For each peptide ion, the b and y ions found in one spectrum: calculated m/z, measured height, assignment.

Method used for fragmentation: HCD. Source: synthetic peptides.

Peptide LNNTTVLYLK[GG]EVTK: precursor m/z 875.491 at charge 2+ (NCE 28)
147.113 / 4 <y1>
228.134 / 21 <b2>
248.160 / 13 <y2>
342.177 / 12 <b3>
347.229 / 5 <y3>
443.225 / 13 <b4>
476.271 / 15 <y4>
544.273 / 4 <b5>
643.341 / 9 <b6>
718.409 / 30 <y5>
756.425 / 3 <b7>
761.927 / 6 <y12^2+>
818.949 / 10 <y13^2+>
831.493 / 32 <y6>
919.488 / 3 <b8>
994.557 / 68 <y7>
1107.641 / 100 <y8>
1206.709 / 54 <y9>
1307.757 / 51 <y10>
1408.805 / 17 <y11>
1522.848 / 9 <y12>

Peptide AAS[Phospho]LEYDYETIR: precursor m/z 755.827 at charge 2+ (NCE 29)
143.081 / 5 <b2>
175.119 / 8 <y1>
288.203 / 4 <y2>
310.080 / 10 <b3>
389.251 / 12 <y3>
480.227 / 1 <y7^2+>
518.293 / 12 <y4>
552.207 / 3 <b5>
681.357 / 28 <y5>
796.384 / 42 <y6>
959.447 / 100 <y7>
1088.490 / 71 <y8>
1201.573 / 11 <y9>
1368.572 / 3 <y10>

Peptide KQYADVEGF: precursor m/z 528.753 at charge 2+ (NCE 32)
166.086 / 100 <y1>
223.108 / 69 <y2>
257.161 / 5 <b2>
352.150 / 3 <y3>
420.224 / 6 <b3>
491.261 / 7 <b4>
606.288 / 30 <b5>
705.357 / 33 <b6>
834.399 / 18 <b7>
891.421 / 10 <b8>

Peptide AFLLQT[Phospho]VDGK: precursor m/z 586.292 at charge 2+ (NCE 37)
147.113 / 54 <y1>
204.134 / 32 <y2>
219.113 / 100 <b2>
319.161 / 25 <y3>
332.197 / 23 <b3>
418.230 / 21 <y4>
840.386 / 20 <y7>
953.470 / 9 <y8>

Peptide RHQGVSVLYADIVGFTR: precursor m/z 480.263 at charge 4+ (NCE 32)
175.119 / 5 <y1>
276.167 / 2 <y2>
289.662 / 1 <b5^2+>
290.166 / 2 <y5^2+>
294.167 / 1 <b2>
333.178 / 4 <b6^2+>
382.712 / 10 <b7^2+>
423.235 / 5 <y3>
439.254 / 19 <b8^2+>
480.257 / 100 <y4>
520.785 / 10 <b9^2+>
556.304 / 5 <b10^2+>
578.316 / 4 <b5>
579.325 / 23 <y5>
613.817 / 20 <b11^2+>
665.348 / 2 <b6>
692.409 / 2 <y6>
764.416 / 13 <b7>
807.436 / 3 <y7>
877.500 / 14 <b8>
1226.628 / 4 <b11>

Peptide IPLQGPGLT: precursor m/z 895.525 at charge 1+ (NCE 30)
211.144 / 9 <b2>
233.150 / 6 <y2>
387.224 / 100 <y4>
444.245 / 83 <y5>
452.287 / 9 <b4>
509.308 / 26 <b5>
606.361 / 7 <b6>
663.382 / 12 <b7>
776.466 / 17 <b8>

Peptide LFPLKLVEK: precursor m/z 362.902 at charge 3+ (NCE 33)
147.113 / 77 <y1>
261.160 / 22 <b2>
276.155 / 49 <y2>
365.247 / 12 <y6^2+>
375.224 / 63 <y3>
413.773 / 67 <y7^2+>
487.308 / 6 <y8^2+>
488.308 / 80 <y4>
599.392 / 5 <b5>
616.403 / 100 <y5>
729.487 / 77 <y6>
826.540 / 11 <y7>

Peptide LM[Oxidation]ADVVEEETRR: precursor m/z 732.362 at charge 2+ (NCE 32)
175.119 / 38 <y1>
261.127 / 9 <b2>
332.164 / 3 <b3>
432.268 / 8 <y3>
447.191 / 4 <b4>
459.736 / 3 <y7^2+>
509.270 / 100 <y8^2+>
546.259 / 3 <b5>
561.310 / 5 <y4>
566.783 / 10 <y9^2+>
602.302 / 21 <y10^2+>
675.820 / 10 <y11^2+>
690.353 / 4 <y5>
819.396 / 11 <y6>
918.464 / 4 <y7>
1017.532 / 3 <y8>
1203.596 / 9 <y10>

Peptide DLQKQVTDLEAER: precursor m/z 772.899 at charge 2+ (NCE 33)
175.119 / 28 <y1>
229.118 / 43 <b2>
304.162 / 6 <y2>
357.177 / 33 <b3>
375.199 / 29 <y3>
485.272 / 9 <b4>
504.241 / 13 <y4>
594.815 / 39 <y10^2+>
613.330 / 30 <b5>
617.325 / 57 <y5>
658.844 / 9 <y11^2+>
712.399 / 11 <b6>
715.386 / 6 <y12^2+>
732.352 / 22 <y6>
813.446 / 1 <b7>
833.400 / 80 <y7>
928.473 / 3 <b8>
932.468 / 88 <y8>
1060.527 / 100 <y9>
1170.600 / 2 <b10>
1188.622 / 44 <y10>
1316.680 / 5 <y11>

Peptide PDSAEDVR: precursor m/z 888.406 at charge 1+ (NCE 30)
175.119 / 20 <y1>
274.187 / 100 <y2>
300.119 / 3 <b3>
371.156 / 3 <b4>
389.214 / 9 <y3>
500.199 / 4 <b5>
589.294 / 3 <y5>
615.226 / 11 <b6>
676.326 / 65 <y6>